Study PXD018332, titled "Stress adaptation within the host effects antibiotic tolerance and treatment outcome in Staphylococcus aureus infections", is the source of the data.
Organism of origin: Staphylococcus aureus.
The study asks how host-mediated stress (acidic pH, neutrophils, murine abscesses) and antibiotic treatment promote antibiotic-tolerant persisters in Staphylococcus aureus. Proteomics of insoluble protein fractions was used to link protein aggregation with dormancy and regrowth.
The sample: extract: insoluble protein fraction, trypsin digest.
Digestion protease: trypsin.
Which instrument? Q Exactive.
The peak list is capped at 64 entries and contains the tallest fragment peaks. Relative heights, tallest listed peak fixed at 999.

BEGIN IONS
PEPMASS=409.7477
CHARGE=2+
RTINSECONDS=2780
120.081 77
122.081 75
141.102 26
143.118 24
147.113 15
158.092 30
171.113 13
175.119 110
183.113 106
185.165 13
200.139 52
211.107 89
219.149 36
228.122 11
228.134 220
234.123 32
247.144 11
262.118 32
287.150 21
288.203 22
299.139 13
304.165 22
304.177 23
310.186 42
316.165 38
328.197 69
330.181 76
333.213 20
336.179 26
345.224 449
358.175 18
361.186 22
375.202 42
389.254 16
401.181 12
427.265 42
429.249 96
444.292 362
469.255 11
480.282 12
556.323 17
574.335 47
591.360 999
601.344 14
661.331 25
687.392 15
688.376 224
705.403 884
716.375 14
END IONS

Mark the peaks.
175.119 [y1+], 288.203 [y2+], 345.224 [y3+], 444.292 [y4+], 591.360 [y5+], 705.403 [y6+], 228.134 [b2+], 375.202 [b3+], 158.092 [y1-NH3+], 328.197 [y3-NH3+], 427.265 [y4-NH3+], 574.335 [y5-NH3+], 688.376 [y6-NH3+], 211.107 [b2-NH3+], 358.175 [b3-NH3+], 200.139 [a2+], 143.118 [GI-CO internal], 171.113 [GI internal], 219.149 [FV-CO internal], 234.123 [NF-CO internal], 247.144 [FV internal], 262.118 [NF internal], 304.165 [FVG internal], 361.186 [NFV internal], 120.081 [F immonium]

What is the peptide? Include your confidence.
  INFVGIR (0.99)

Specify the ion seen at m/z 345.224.
The peak at m/z 345.224 is the ion y3+, which here means the last 3 residues (GIR), charge 1+.

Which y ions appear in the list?
y1, y2, y3, y4, y5 and y6.

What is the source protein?
NH(3)-dependent NAD(+) synthetase (nadE, A0A380EL27), residues 155 to 161; it is shared, with other genes numbering 13.